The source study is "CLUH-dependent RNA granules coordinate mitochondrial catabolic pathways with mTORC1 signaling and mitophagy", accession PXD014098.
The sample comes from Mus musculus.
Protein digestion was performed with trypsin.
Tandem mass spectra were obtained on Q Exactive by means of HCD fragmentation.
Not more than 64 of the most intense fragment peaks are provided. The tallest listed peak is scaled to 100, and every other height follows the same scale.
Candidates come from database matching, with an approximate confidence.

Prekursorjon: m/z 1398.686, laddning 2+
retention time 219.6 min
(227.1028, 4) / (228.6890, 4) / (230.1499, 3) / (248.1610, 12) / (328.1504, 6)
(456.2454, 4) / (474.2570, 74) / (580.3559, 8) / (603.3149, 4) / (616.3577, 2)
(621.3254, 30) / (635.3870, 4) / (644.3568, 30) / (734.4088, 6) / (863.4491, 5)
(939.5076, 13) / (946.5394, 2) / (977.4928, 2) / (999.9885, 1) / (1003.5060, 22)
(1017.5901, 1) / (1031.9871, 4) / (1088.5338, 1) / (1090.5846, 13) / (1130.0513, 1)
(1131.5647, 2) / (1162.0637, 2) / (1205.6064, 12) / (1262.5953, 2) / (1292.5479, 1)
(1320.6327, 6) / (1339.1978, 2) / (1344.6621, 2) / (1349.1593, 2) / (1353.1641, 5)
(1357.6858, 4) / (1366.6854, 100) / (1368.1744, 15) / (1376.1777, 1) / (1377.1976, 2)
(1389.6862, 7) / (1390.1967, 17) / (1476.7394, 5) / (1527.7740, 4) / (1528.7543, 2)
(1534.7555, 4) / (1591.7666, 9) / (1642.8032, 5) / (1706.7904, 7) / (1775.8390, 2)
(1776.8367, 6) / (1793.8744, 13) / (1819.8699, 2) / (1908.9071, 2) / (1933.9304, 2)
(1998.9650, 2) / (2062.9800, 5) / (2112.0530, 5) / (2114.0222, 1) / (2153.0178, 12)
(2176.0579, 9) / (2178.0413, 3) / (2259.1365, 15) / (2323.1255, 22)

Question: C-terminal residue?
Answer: Lysine (K)

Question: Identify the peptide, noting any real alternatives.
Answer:
  M(ox)RNIIPFDQMTIDDLNEIFPETK (prob. 0.99)

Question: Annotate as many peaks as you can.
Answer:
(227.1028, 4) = PE internal / (228.6890, 4) = unknown / (230.1499, 3) = y2-H2O / (248.1610, 12) = y2 / (328.1504, 6) = PET internal
(456.2454, 4) = y4-H2O / (474.2570, 74) = y4 / (580.3559, 8) = b5-CH4SO / (603.3149, 4) = y5-H2O / (616.3577, 2) = a5
(621.3254, 30) = y5 / (635.3870, 4) = unknown / (644.3568, 30) = b5 / (734.4088, 6) = y6 / (863.4491, 5) = y7
(939.5076, 13) = b8-CH4SO / (946.5394, 2) = unknown / (977.4928, 2) = y8 / (999.9885, 1) = unknown / (1003.5060, 22) = b8
(1017.5901, 1) = unknown / (1031.9871, 4) = b17 2+ / (1088.5338, 1) = b18 2+ / (1090.5846, 13) = y9 / (1130.0513, 1) = unknown
(1131.5647, 2) = b9 / (1162.0637, 2) = b19 2+ / (1205.6064, 12) = y10 / (1262.5953, 2) = b10 / (1292.5479, 1) = unknown
(1320.6327, 6) = y11 / (1339.1978, 2) = unknown / (1344.6621, 2) = unknown / (1349.1593, 2) = unknown / (1353.1641, 5) = unknown
(1357.6858, 4) = unknown / (1366.6854, 100) = parent-CH4SO 2+ / (1368.1744, 15) = unknown / (1376.1777, 1) = unknown / (1377.1976, 2) = unknown
(1389.6862, 7) = parent-H2O 2+ / (1390.1967, 17) = parent-H2O 2+ isotope / (1476.7394, 5) = b12 / (1527.7740, 4) = b13-CH4SO / (1528.7543, 2) = unknown
(1534.7555, 4) = y13 / (1591.7666, 9) = b13 / (1642.8032, 5) = b14-CH4SO / (1706.7904, 7) = b14 / (1775.8390, 2) = y15-H2O
(1776.8367, 6) = y15-NH3 / (1793.8744, 13) = y15 / (1819.8699, 2) = b15 / (1908.9071, 2) = y16 / (1933.9304, 2) = b16
(1998.9650, 2) = b17-CH4SO / (2062.9800, 5) = b17 / (2112.0530, 5) = b18-CH4SO / (2114.0222, 1) = unknown / (2153.0178, 12) = y18
(2176.0579, 9) = b18 / (2178.0413, 3) = unknown / (2259.1365, 15) = unknown / (2323.1255, 22) = b19